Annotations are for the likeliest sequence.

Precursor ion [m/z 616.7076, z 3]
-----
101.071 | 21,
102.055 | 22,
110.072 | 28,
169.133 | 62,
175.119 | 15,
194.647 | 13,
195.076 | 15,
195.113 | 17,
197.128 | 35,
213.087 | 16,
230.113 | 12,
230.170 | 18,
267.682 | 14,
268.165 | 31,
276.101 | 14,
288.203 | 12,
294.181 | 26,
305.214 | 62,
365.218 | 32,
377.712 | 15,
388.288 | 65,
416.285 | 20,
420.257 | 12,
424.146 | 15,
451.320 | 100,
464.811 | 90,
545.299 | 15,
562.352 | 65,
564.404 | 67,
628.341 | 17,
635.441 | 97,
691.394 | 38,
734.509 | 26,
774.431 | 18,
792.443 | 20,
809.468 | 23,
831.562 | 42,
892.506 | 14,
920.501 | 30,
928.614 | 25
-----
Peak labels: 451.320 y1, 564.404 y2, 635.441 y3, 734.509 y4, 831.562 y5, 416.285 y5^2, 928.614 y6, 464.811 y6^2, 562.352 b2, 691.394 b3, 792.443 b4, 920.501 b5, 774.431 b4-H2O, 892.506 a5, 169.133 PV-CO internal, 195.113 PP internal, 197.128 PV internal, 230.113 TQ internal, 268.165 PVA internal, 294.181 PPV internal, 365.218 PPVA internal, 101.071 imm Q, 102.055 imm E, 305.214 intact tag
First choice: K(+304.21)EETQPPVALK(+304.21)
Assignment confidence: secure, 98%
PTMs: a TMTpro tag on K1 and a TMTpro tag on K11 | Calculated mass: 1847.1013 Da | Share of listed intensity explained: 76% | Bond coverage: 9 of 10 | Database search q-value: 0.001 | From protein: SERPINE1 mRNA-binding protein 1 (SERBP1, Q8NC51) | Protein positions: 92-102 | Precursor neutral mass: 1847.101 Da | Residues the ladder does not order: K1-E2

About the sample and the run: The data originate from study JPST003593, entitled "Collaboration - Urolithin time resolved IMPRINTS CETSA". The biological source of the sample is Homo sapiens. Sample conditions: strain: HEK293; material: cells; fraction: 8. Proteins were digested with trypsin. Mass spectrometer Q Exactive, fragmentation HCD.